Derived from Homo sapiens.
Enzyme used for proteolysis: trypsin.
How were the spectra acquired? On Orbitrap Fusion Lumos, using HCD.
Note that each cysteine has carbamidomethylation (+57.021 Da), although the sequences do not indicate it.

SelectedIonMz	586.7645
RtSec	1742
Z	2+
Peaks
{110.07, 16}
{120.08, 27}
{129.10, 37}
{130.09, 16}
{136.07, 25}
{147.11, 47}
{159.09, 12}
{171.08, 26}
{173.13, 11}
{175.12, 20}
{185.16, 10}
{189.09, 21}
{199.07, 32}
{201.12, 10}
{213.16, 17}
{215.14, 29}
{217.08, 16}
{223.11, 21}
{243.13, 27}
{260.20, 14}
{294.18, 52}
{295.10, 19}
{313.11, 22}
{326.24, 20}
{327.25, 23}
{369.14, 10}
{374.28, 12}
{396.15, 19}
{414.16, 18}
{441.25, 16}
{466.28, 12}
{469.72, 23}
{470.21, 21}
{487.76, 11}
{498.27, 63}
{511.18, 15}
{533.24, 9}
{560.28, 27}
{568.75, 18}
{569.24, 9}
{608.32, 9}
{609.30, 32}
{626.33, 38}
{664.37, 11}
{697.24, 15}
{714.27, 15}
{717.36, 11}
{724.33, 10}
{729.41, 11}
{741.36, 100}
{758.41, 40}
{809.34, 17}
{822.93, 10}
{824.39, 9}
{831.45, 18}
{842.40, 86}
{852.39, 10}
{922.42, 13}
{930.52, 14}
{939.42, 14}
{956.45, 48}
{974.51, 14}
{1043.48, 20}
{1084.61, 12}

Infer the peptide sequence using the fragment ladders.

Precursor record: m/z 586.7645 | charge 2+ | neutral mass 1171.514 Da.

y series | from C-terminus | start H2O + H+ (19.018):
y1 147.11: +128.09 = K
y2 294.18: +147.07 = F
y3 441.25: +147.07 = F
y4 498.27: +57.02 = G
y5 626.33: +128.06 = Q
y6 741.36: +115.03 = D
y7 842.40: +101.04 = T
y8 956.45: +114.05 = N
y9 1043.48: +87.03 = S
Gap between the last y ion and the whole peptide (MH+): 129.04 = E

The spectrum matches ESNTDQGFFK, whose calculated mass is 1171.515 Da.

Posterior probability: 99%
Explained peaks:
m/z 741.36: y6
m/z 842.40: y7
m/z 498.27: y4
m/z 294.18: y2
m/z 956.45: y8
m/z 147.11: y1
m/z 626.33: y5
m/z 129.10: y1-H2O
m/z 609.30: y5-NH3
m/z 199.07: b2-H2O
m/z 120.08: immonium F
m/z 469.72: y8-H2O^2+
m/z 313.11: b3-H2O
m/z 189.09: a2
m/z 470.21: y8-NH3^2+
m/z 1043.48: y9
m/z 414.16: b4-H2O
m/z 130.09: y1-NH3
m/z 441.25: y3
m/z 217.08: b2
m/z 714.27: b7-H2O
m/z 939.42: y8-NH3
m/z 724.33: y6-NH3
m/z 824.39: y7-H2O